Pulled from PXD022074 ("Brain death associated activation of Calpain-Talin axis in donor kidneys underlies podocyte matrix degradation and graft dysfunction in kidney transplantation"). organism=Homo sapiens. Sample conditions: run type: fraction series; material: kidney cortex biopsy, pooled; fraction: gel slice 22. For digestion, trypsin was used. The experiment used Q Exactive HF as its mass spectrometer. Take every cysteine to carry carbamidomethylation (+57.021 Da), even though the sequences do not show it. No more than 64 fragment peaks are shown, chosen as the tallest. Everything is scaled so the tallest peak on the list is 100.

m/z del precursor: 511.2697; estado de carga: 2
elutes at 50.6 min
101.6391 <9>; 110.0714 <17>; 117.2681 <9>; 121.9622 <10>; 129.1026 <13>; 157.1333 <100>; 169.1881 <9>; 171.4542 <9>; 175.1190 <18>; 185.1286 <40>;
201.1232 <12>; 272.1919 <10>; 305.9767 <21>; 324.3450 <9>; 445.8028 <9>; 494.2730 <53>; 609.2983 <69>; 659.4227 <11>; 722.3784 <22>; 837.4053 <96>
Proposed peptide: ALDIDFATR 99%
Chemical formula: C45H72N12O15
Monoisotopic mass: 1020.5240 Da
Backbone bonds with an ion: 5 of 8
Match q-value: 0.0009
Species: Homo sapiens
Residues the ladder does not order: A1-L2, F6-T8
Marked peaks:
157.1333	a2
175.1190	y1
185.1286	b2
494.2730	y4
609.2983	y5
722.3784	y6
837.4053	y7